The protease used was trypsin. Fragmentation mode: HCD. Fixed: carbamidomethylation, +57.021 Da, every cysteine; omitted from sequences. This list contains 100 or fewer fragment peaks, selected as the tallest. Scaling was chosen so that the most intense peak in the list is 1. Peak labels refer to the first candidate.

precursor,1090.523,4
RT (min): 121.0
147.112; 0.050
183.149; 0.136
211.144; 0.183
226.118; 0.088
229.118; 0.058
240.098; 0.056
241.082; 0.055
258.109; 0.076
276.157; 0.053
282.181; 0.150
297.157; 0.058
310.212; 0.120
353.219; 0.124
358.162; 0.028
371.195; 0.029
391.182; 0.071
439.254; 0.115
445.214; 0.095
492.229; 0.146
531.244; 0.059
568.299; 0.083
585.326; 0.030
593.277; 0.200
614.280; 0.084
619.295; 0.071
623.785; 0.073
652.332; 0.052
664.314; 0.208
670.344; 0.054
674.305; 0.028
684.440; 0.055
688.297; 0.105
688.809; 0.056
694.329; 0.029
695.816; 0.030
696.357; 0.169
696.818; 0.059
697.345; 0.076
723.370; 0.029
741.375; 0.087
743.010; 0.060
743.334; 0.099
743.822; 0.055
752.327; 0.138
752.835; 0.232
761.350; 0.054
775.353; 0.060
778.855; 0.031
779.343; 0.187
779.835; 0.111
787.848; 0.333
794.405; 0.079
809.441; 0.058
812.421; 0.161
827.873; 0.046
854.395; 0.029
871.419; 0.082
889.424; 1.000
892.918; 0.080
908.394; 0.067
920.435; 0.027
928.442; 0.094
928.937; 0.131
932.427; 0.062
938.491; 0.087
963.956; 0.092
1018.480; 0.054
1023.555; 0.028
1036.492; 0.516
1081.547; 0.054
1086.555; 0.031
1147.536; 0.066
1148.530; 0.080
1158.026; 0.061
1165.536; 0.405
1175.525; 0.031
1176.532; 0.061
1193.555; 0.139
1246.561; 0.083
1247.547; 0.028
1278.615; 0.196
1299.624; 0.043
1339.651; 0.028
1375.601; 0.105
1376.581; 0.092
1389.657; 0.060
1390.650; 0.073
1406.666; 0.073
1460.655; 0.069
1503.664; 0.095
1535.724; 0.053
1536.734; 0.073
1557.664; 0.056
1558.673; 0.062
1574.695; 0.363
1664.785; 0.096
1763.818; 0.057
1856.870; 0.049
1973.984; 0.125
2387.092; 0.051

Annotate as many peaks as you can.
- 147.112: y1
- 183.149: int(PL-CO)
- 211.144: int(PL)
- 226.118: int(PQ)
- 229.118: int(VE)
- 240.098: int(EQ-H2O)
- 258.109: int(EQ)
- 276.157: y2
- 282.181: int(APL)
- 297.157: int(QAP)
- 310.212: int(PIV)
- 353.219: int(APLA)
- 358.162: int(VEE)
- 371.195: int(EQL)
- 391.182: y3
- 439.254: int(PIVE)
- 445.214: y8++
- 492.229: y4
- 568.299: int(PIVEE)
- 593.277: y5
- 614.280: int(PQATTD)
- 623.785: b11++
- 664.314: y6
- 688.297: b12++
- 696.357: int(PIVEEQ)
- 743.334: b13-H2O++
- 743.822: b13-NH3++
- 752.327: b13++
- 752.835: b13++ 13C
- 775.353: y7-NH3
- 778.855: b14-H2O++
- 779.343: b14-NH3++
- 787.848: b14++
- 827.873: b15-NH3++
- 871.419: y8-H2O
- 889.424: y8
- 892.918: b16++
- 928.442: b17++
- 928.937: b17++ 13C
- 932.427: b8
- 963.956: b18++
- 1018.480: y9-H2O
- 1036.492: y9
- 1147.536: y10-H2O
- 1148.530: y10-NH3
- 1158.026: b22++
- 1165.536: y10
- 1175.525: b10
- 1193.555: b23++
- 1246.561: b11
- 1278.615: y11
- 1339.651: b26-NH3++
- 1375.601: b12
- 1389.657: y12-NH3
- 1390.650: y12-NH3 13C
- 1406.666: y12
- 1503.664: b13
- 1535.724: y13
- 1536.734: y13 13C
- 1557.664: b14-NH3
- 1558.673: b14-NH3 13C
- 1574.695: b14
- 1664.785: y14
- 1763.818: y15
- 1973.984: y17

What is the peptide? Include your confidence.
NPQQQAHQNEAEQAPLAASTEAAPIVEEQLEFPQATTDEK 99%

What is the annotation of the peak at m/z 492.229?
Identity of m/z 492.229: y4 - the last 4 residues (TDEK), charge 1+.